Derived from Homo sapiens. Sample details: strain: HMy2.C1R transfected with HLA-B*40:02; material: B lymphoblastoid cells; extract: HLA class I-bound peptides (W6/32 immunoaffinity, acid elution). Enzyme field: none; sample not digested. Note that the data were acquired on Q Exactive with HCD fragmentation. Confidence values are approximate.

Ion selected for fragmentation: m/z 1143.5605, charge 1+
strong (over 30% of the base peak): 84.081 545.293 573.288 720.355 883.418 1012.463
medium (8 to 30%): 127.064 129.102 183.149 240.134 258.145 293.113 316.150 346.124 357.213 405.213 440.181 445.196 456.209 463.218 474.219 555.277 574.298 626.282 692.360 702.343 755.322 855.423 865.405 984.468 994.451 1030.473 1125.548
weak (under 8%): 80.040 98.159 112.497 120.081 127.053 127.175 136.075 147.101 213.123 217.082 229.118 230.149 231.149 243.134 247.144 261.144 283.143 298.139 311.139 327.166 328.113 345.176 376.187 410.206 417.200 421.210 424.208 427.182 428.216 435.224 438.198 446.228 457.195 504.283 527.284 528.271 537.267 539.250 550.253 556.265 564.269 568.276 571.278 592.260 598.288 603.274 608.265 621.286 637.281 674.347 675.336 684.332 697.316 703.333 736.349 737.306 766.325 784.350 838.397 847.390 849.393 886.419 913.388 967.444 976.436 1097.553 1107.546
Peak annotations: 261.14 y2 +EL, 424.21 y3 +Y, 571.28 y4 +F, 886.42 y7 +SEV, 258.15 b2 +KE, 345.18 b3 +S, 474.22 b4 +E, 573.29 b5 +V, 720.36 b6 +F, 883.42 b7 +Y, 1012.46 b8 +E, 243.13 y2-H2O, 456.21 b4-H2O, 457.20 b4-NH3, 555.28 b5-H2O, 556.27 b5-NH3, 702.34 b6-H2O, 703.33 b6-NH3, 865.41 b7-H2O, 994.45 b8-H2O, 230.15 a2, 446.23 a4, 545.29 a5, 692.36 a6, 855.42 a7, 984.47 a8, 1125.55 precursor-H2O, 217.08 int(ES), 229.12 int(EV), 247.14 int(VF), 283.14 int(FY-CO), 293.11 int(YE), 298.14 int(SEV-H2O), 311.14 int(FY), 316.15 int(SEV), 328.11 int(ESE-H2O), 346.12 int(ESE), 376.19 int(EVF), 410.21 int(VFY), 440.18 int(FYE), 445.20 int(ESEV), 463.22 int(SEVF), 539.25 int(EVFY), 84.08 K-NH3 immonium, 120.08 F immonium, 136.08 Y immonium
Leading candidate: KESEVFYEL
Assignment confidence: 0.99
Calculated mass: 1142.5496 Da; Matched intensity: 75%; Cleavages seen: 7 of 8; Species: Homo sapiens; Stretches of unproven order: K1-E2